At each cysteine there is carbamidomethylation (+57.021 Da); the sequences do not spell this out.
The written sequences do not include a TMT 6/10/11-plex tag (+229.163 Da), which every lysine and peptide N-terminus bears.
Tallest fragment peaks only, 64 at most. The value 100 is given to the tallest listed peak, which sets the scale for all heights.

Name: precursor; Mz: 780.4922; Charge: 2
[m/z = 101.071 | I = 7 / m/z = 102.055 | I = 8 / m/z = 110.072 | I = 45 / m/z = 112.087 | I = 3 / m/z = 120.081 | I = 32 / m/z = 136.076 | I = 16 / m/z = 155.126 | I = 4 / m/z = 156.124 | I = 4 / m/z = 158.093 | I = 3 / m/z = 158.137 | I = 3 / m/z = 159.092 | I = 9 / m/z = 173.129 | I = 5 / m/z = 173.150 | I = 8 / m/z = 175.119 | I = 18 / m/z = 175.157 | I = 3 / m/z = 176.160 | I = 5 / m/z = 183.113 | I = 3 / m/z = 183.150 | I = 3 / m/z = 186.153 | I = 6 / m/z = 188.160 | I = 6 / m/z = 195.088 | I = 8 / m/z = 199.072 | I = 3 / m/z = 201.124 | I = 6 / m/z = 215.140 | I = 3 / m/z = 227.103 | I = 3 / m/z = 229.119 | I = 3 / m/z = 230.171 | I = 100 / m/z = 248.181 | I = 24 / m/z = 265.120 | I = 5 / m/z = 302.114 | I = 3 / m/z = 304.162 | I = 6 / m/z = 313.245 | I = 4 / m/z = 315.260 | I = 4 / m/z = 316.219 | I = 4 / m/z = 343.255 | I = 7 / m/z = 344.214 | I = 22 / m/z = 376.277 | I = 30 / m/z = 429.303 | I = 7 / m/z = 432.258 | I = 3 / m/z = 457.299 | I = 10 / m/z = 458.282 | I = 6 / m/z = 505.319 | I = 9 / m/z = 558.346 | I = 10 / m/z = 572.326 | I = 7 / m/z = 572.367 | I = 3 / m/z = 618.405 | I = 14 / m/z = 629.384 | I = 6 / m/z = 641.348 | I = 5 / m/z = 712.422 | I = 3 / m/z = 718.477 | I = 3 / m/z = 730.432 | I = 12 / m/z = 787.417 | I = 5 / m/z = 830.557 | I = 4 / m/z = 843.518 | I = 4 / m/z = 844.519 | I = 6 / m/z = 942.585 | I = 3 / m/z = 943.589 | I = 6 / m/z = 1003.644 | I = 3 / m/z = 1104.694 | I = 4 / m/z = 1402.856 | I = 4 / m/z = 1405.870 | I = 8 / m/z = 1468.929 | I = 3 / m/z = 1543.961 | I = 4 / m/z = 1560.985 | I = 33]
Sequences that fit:
* NLTATLVLEK	0.99
Mods: only the fixed ones
Molecular formula: C65[13C]8H128N14[15N]2O20
Theoretical neutral mass: 1558.9700 Da
Precursor error: -0.1 ppm
Bond coverage: 9 of 9
From protein: HAUS augmin-like complex subunit 1 (HAUS1, Q96CS2)
Taxon: Homo sapiens
Observed mass: 1558.970 Da
Annotation: 102.055 = imm(E), 230.171 = intact tag, 316.219 = a1, 344.214 = b1, 376.277 = y1, 429.303 = a2, 457.299 = b2, 505.319 = y2, 558.346 = b3, 618.405 = y3, 629.384 = b4, 712.422 = b5-H2O, 730.432 = b5, 830.557 = y5, 843.518 = b6, 942.585 = b7

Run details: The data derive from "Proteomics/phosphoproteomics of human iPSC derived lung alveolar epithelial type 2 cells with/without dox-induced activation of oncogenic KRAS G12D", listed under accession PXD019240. Sample organism: Homo sapiens. Sample details: strain: iPSC line with NKX2-1 GFP and SFTPC tdTomato reporters; material: iPSC-derived alveolar epithelial type 2 cells; genotype: doxycycline-inducible KRAS G12D in AAVS1; extract: whole proteome; tmt mix: doxycycline vs vehicle. Peptides were produced with trypsin as the protease. MS/MS acquired on Q Exactive HF-X. The software merged each recognised isotope cluster into one peak at charge 1.